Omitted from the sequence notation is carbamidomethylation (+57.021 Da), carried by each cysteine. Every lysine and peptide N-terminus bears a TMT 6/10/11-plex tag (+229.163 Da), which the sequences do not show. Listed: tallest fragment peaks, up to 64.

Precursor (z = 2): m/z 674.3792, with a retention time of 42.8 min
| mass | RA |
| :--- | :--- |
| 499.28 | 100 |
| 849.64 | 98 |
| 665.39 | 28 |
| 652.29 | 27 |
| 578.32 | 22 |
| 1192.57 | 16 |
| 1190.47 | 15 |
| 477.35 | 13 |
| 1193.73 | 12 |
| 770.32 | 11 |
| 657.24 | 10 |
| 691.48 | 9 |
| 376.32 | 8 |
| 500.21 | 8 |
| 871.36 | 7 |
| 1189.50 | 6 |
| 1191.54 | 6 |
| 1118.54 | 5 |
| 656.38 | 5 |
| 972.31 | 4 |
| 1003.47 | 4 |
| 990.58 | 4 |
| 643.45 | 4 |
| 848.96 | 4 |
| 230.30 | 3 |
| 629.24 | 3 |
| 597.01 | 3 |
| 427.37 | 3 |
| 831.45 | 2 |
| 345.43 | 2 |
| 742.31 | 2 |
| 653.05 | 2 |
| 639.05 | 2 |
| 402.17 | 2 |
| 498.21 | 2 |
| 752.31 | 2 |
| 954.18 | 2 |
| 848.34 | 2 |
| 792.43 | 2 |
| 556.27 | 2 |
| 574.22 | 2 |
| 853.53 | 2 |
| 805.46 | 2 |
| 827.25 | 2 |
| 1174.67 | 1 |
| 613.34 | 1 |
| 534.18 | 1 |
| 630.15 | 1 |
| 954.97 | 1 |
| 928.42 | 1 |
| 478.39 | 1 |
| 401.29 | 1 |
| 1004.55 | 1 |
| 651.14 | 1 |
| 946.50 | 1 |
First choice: DGD[-18.0106]GTITTK, probability 90%
Modified residues: dehydration on D3
Formula: C52[13C]8H100N12[15N]2O20
Error: -0.7 ppm
Matched intensity: 70%
Backbone bonds with an ion: 7 of 8
Precursor neutral mass: 1346.744 Da
Order not shown by the fragments: G4-T5
Annotated peaks:
499.28 → b3
849.64 → y6
665.39 → p-H2O++
578.32 → y3
477.35 → y2
770.32 → b6
657.24 → b5
691.48 → y4
376.32 → y1
500.21 → b3 isotope
871.36 → b7
972.31 → b8
1003.47 → y8
629.24 → a5
831.45 → y6-H2O
742.31 → a6
639.05 → b5-H2O
402.17 → b2
478.39 → y2 isotope
1004.55 → y8 isotope

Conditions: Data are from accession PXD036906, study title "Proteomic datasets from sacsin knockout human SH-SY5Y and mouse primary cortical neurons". Sample from Mus musculus. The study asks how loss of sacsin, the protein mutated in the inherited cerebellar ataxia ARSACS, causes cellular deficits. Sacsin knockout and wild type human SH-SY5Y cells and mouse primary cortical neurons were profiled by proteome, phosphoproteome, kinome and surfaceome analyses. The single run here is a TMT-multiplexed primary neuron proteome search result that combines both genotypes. The proteins underwent trypsin digestion. Fragmentation = CID. Expect fragment mass errors of up to 0.5 m/z.